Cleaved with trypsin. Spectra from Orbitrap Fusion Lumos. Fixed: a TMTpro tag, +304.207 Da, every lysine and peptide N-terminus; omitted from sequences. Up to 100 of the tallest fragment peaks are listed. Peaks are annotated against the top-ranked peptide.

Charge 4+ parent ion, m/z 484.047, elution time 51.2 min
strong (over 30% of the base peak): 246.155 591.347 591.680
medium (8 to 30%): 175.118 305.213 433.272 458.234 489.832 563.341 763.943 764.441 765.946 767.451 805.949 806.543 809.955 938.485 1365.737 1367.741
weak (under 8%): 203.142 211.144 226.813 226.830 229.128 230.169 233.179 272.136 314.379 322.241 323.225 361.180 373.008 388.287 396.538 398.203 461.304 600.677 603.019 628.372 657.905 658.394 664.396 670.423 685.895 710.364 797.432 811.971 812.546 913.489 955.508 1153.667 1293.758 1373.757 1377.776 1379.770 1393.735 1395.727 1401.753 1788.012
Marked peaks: y1 = 175.118; y2 = 246.155; y3 = 361.180; y4 = 458.234; y8 = 955.508; b1 = 433.272; b3 2+ = 489.832; b9 3+ = 563.341; y2-NH3 = 229.128; y8-NH3 = 938.485; y9-NH3 2+ = 685.895; int. PLMRPD = 710.364; cleaved tag = 305.213
Top candidate: QIKPLMRPDAR 99%
Modified residues: only the fixed ones; Formula: C73[13C]14H151N21[15N]4O21S; Theoretical neutral mass: 1932.1588 Da; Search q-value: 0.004; Measured neutral mass: 1932.159 Da